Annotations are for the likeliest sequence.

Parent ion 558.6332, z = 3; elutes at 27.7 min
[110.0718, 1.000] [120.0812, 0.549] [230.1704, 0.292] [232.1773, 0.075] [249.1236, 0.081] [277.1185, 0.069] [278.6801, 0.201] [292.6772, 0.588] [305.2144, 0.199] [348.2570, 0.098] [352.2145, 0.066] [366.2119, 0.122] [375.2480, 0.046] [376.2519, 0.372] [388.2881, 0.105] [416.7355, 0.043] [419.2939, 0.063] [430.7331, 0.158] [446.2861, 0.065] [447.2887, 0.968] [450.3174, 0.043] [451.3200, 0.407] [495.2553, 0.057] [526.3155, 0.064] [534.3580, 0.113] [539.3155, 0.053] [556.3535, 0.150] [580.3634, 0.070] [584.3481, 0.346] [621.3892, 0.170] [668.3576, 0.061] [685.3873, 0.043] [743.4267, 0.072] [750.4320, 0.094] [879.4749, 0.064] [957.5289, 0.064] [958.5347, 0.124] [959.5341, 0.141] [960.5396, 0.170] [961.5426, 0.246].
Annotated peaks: y1 +K[+304.2071] at 451.3200, y3 +SM[+15.9949] at 685.3873, b1 +[+304.2071]-A at 376.2519, b2 +A at 447.2887, b3 +H at 584.3481, b3^2 at 292.6772, b4^2 +F at 366.2119, b5^2 +E at 430.7331, b6^2 +E at 495.2553, y2-CH4SO at 534.3580, y3-CH4SO at 621.3892, y3-NH3 at 668.3576, y4-CH4SO at 750.4320, y5-CH4SO at 879.4749, a1 at 348.2570, a2 at 419.2939, a3 at 556.3535, int(FE-CO) at 249.1236, int(FE) at 277.1185, imm H at 110.0718, imm F at 120.0812, cleaved tag at 305.2144
Suggested sequence: [+304.2071]-AAHFEESM[+15.9949]K[+304.2071] (near certain, 99%)
Mods: a TMTpro tag on the N-terminus, oxidation on M8 and a TMTpro tag on K9; Precursor error: +2.3 ppm; Matched intensity: 75%; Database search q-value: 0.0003; Order not fixed by the main ion series: S7-M8

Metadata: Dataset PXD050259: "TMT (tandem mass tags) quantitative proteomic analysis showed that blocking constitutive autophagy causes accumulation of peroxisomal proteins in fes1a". Sampled organism(s): Arabidopsis thaliana. The sample: material: seedlings; medium: MS solid medium. The sample was digested using trypsin. Mass spectrometer Q Exactive HF, fragmentation HCD.